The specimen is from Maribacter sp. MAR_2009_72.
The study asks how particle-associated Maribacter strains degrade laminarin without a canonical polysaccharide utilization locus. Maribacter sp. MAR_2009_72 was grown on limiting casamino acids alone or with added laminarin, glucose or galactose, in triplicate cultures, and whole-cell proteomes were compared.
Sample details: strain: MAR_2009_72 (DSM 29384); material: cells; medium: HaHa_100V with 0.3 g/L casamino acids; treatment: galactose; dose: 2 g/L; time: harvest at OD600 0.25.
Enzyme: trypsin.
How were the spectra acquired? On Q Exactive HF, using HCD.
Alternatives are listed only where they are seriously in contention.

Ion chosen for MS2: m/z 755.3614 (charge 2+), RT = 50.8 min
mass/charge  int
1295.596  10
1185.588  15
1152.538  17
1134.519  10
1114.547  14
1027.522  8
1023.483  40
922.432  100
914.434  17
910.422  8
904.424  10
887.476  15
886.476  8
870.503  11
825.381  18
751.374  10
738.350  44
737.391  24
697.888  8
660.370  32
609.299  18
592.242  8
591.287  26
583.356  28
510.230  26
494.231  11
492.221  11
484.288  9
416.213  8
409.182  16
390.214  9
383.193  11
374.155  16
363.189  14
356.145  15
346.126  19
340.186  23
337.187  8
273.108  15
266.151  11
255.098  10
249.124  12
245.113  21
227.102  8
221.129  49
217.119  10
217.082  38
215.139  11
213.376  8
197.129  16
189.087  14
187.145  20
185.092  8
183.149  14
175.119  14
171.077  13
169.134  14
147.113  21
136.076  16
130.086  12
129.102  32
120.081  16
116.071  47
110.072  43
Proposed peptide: LTE(me)ETPSPFMTDK (0.90)
Modifications: methylation on E3; Precursor mass error: +0.9 ppm; Bonds covered: 9 of 12; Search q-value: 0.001
Fragment annotation:
| m/z | ion |
|---|---|
| 922.432 | y8 |
| 738.350 | y6 |
| 1023.483 | y9 |
| 129.102 | y1-H2O |
| 340.186 | b3-H2O |
| 147.113 | y1 |
| 245.113 | y2-NH3 |
| 187.145 | a2 |
| 825.381 | y7 |
| 1152.538 | y10 |
| 374.155 | internal TE(me)E |
| 120.081 | imm. F |
| 197.129 | b2-H2O |
| 356.145 | internal TE(me)E-H2O |
| 363.189 | y3 |
| 130.086 | y1-NH3 |
| 494.231 | y4 |
| 215.139 | b2 |
| 383.193 | internal TPSP |
| 1295.596 | y11 |
| 904.424 | y8-H2O |
| 1134.519 | y10-H2O |
| 592.242 | internal PFMTD |